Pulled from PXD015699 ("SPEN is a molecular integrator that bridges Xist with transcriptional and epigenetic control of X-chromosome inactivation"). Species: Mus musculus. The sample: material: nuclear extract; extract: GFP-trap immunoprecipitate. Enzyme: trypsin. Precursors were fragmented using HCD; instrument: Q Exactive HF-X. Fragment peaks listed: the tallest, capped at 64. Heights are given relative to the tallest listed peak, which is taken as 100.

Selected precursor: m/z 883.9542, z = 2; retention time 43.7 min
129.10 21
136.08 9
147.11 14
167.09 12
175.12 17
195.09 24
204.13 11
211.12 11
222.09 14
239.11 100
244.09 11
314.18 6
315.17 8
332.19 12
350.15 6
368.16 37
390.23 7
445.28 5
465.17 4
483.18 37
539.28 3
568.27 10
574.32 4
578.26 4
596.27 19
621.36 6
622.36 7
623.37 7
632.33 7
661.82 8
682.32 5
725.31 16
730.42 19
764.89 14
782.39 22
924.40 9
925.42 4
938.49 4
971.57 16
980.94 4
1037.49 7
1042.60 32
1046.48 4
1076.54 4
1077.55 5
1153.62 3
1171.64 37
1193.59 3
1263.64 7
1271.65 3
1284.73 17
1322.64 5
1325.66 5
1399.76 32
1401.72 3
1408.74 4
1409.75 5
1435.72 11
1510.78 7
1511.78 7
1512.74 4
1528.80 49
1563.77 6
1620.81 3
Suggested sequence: THEDIEAQIREIQGK (0.99)
Elemental formula: C74H123N23O27
Error: -1.1 ppm
Explained intensity: 77%
Bonds covered: 13 of 14
From protein: Splicing factor 3B subunit 1 (Sf3b1, Q99NB9)
Residues: 7-21
Precursor neutral mass: 1765.894 Da
Interpreted peaks: 129.10 [y(1)-H2O]; 147.11 [y(1)]; 204.13 [y(2)]; 211.12 [a(2)]; 239.11 [b(2)]; 314.18 [y(3)-H2O]; 315.17 [y(3)-NH3]; 332.19 [y(3)]; 350.15 [b(3)-H2O]; 368.16 [b(3)]; 445.28 [y(4)]; 465.17 [b(4)-H2O]; 483.18 [b(4)]; 568.27 [a(5)]; 574.32 [y(5)]; 578.26 [b(5)-H2O]; 596.27 [b(5)]; 661.82 [b(11)++]; 725.31 [b(6)]; 730.42 [y(6)]; 764.89 [y(13)++]; 782.39 [b(13)++]; 924.40 [b(8)]; 971.57 [y(8)]; 1037.49 [b(9)]; 1042.60 [y(9)]; 1153.62 [y(10)-H2O]; 1171.64 [y(10)]; 1193.59 [b(10)]; 1284.73 [y(11)]; 1322.64 [b(11)]; 1399.76 [y(12)]; 1435.72 [b(12)]; 1510.78 [y(13)-H2O]; 1511.78 [y(13)-NH3]; 1528.80 [y(13)]; 1563.77 [b(13)]; 1620.81 [b(14)]